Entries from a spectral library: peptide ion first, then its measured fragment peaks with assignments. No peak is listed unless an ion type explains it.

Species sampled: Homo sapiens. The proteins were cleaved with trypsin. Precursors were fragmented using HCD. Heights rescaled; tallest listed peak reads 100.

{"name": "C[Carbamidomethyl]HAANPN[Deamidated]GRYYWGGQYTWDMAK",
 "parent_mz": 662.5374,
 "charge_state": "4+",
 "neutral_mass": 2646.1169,
 "ions": [[101.071,27,"Imm-Q"],[104.053,13,"Imm-M"],[110.071,20,"Imm-H"],[115.050,15,"internal GG"],[129.102,49,"y1-H2O"],[130.086,17,"y1-NH3"],[133.043,7,"a1"],[136.075,100,"Imm-Y"],[147.112,31,"y1"],[159.091,57,"Imm-W"],[186.087,12,"internal AN"],[200.139,7,"y2-H2O"],[201.122,15,"y2-NH3"],[218.149,16,"y2"],[237.123,8,"internal YT-CO"],[243.107,7,"internal GGQ"],[265.117,7,"internal YT"],[298.096,59,"b2"],[302.113,7,"internal WD"],[349.190,20,"y3"],[369.132,32,"b3"],[403.159,13,"b8-H2O++"],[440.169,19,"b4"],[464.216,25,"y4"],[512.732,7,"y8-H2O++"],[537.184,9,"b5-NH3"],[554.211,38,"b5"],[571.741,7,"b10++"],[650.293,38,"y5"],[653.271,21,"b11++"],[746.306,8,"b12++"],[751.342,43,"y6"],[766.294,10,"b7"],[774.825,12,"b13++"],[803.330,13,"b14++"],[867.360,16,"b15++"],[914.403,35,"y7"],[1025.443,6,"y8-NH3"]]}
Reliability: secure, 99%

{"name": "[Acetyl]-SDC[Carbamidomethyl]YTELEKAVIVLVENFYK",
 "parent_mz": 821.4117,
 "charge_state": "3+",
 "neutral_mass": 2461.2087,
 "ions": [[120.081,37,"Imm-F"],[129.102,54,"y1-H2O"],[130.086,14,"y1-NH3"],[133.043,6,"Imm-C(cam)"],[136.076,22,"Imm-Y"],[147.112,24,"y1"],[185.165,41,"internal VI-CO"],[213.159,35,"internal VI"],[227.066,14,"b2-H2O"],[240.134,8,"internal EK-H2O"],[244.091,11,"internal EN"],[258.144,8,"internal EK"],[276.064,7,"internal DC[Carbamidomethyl]"],[310.175,27,"y2"],[343.160,13,"internal VEN"],[391.159,9,"internal ENF"],[405.106,14,"b3"],[457.244,17,"y3"],[490.230,7,"internal VENF"],[568.167,11,"b4"],[571.287,30,"y4"],[584.743,21,"b9++"],[620.263,24,"b10++"],[651.205,14,"b5-H2O"],[669.222,11,"b5"],[669.791,14,"b11++"],[700.328,49,"y5"],[726.342,10,"b12++"],[780.251,27,"b6-H2O"],[798.260,14,"b6"],[799.396,100,"y6"],[911.340,22,"b7"],[912.486,80,"y7"],[1011.548,58,"y8"],[1040.376,17,"b8"],[1124.631,40,"y9"],[1221.503,10,"b10-H2O"],[1239.518,57,"b10"],[1338.585,53,"b11"],[1451.664,13,"b12"]]}
Reliability: secure, 99%

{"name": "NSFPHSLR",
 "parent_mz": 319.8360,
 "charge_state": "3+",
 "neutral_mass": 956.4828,
 "ions": [[110.072,7,"Imm-H"],[120.081,19,"Imm-F"],[158.093,2,"y1-NH3"],[174.088,3,"a2"],[175.119,8,"y1"],[207.124,3,"internal PH-CO"],[235.119,12,"internal PH"],[247.645,4,"y4-H2O++"],[256.651,29,"y4++"],[288.203,3,"y2"],[296.172,14,"y5-H2O++"],[305.177,100,"y5++"],[375.235,29,"y3"],[378.711,3,"y6++"],[494.285,2,"y4-H2O"],[512.294,22,"y4"],[609.348,22,"y5"]]}
Reliability: secure, 99%

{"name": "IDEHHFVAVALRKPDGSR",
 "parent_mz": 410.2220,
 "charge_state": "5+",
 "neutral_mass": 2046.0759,
 "ions": [[110.072,12,"Imm-H"],[120.081,33,"Imm-F"],[143.118,6,"internal VA-CO"],[171.113,4,"internal VA"],[175.119,5,"y1"],[201.124,5,"a2"],[229.118,4,"b2"],[275.125,3,"internal HH"],[319.173,22,"y3"],[366.884,9,"y10+++"],[382.136,5,"internal DEH"],[390.563,10,"y11+++"],[423.586,4,"y12+++"],[464.770,15,"y8++"],[472.609,5,"y13+++"],[500.289,59,"y9++"],[518.296,13,"y14+++"],[519.195,15,"internal DEHH"],[549.823,47,"y10++"],[563.983,13,"y15+++"],[576.337,3,"y11-H2O++"],[585.342,100,"y11++"],[634.876,14,"y12++"],[708.410,9,"y13++"]]}
Reliability: secure, 99%

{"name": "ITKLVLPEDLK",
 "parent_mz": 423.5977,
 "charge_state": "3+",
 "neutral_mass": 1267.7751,
 "ions": [[129.102,51,"y1-H2O"],[130.086,12,"y1-NH3"],[147.113,22,"y1"],[187.144,10,"a2"],[215.139,8,"b2"],[242.186,8,"y2-H2O"],[260.196,58,"y2"],[301.163,14,"y5++"],[325.223,9,"b3-H2O"],[341.254,5,"internal KLV"],[342.129,100,"internal PED"],[343.232,12,"b3"],[375.224,18,"y3"],[438.306,12,"b4-H2O"],[442.303,10,"internal TKLV"],[454.337,7,"internal KLVL"],[455.213,23,"internal LPED"],[456.317,20,"b4"],[486.258,7,"y4-H2O"],[504.269,11,"y4"],[527.390,19,"a5"],[537.374,12,"b5-H2O"],[555.386,26,"b5"],[583.308,6,"y5-H2O"],[601.318,85,"y5"],[714.400,7,"y6"],[813.472,5,"y7"]]}
Reliability: secure, 99%